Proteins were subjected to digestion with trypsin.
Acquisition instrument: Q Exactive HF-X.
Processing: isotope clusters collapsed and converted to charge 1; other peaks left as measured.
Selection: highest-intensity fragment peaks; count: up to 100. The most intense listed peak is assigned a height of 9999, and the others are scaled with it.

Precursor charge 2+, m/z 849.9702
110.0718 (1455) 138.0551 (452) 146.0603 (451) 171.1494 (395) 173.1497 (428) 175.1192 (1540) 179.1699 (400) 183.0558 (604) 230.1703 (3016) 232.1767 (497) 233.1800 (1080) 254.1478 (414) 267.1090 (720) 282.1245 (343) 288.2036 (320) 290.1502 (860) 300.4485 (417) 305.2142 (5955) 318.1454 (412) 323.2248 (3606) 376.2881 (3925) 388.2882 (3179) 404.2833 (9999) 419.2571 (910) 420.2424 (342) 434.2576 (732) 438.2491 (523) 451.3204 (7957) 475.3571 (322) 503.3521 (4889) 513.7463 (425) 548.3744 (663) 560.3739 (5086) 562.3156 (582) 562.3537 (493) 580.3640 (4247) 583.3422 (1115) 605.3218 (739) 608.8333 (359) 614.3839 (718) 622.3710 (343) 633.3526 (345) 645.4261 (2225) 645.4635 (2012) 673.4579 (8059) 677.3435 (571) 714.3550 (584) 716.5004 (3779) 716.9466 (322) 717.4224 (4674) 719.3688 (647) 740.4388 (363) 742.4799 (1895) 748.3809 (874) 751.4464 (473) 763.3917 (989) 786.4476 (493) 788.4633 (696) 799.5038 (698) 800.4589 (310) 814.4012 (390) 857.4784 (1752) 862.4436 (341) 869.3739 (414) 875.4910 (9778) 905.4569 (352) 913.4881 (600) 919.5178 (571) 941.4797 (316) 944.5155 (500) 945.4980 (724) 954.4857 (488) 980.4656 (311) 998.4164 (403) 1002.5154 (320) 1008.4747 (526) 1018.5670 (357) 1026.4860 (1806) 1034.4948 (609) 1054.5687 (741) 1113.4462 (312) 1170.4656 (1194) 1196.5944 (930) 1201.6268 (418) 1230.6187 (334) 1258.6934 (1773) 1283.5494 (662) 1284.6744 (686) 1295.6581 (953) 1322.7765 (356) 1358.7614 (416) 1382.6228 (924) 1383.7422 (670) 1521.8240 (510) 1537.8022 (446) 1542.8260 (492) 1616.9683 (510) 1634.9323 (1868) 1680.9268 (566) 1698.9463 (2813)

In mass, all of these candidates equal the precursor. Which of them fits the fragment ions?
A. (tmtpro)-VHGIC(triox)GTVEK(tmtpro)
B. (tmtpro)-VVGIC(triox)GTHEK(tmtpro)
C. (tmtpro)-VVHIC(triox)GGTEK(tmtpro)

Selected: B, (tmtpro)-VVGIC(triox)GTHEK(tmtpro).

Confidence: 90%
Ions assigned: {"H immonium": 110.0718, "internal-HE": 267.1090, "cleaved tag": 305.2142, "a1": 376.2881, "b1": 404.2833, "y5(2+)": 438.2491, "y1": 451.3204, "a2": 475.3571, "b2": 503.3521, "y6(2+)": 513.7463, "b3": 560.3739, "y2-18": 562.3537, "y2": 580.3640, "a4": 645.4635, "b4": 673.4579, "y3": 717.4224, "y4-18": 800.4589, "y5-18": 857.4784, "y5": 875.4910, "y6-18": 1008.4747, "y6": 1026.4860, "y8": 1196.5944, "b9-18": 1230.6187, "y9": 1295.6581, "parent": 1698.9463}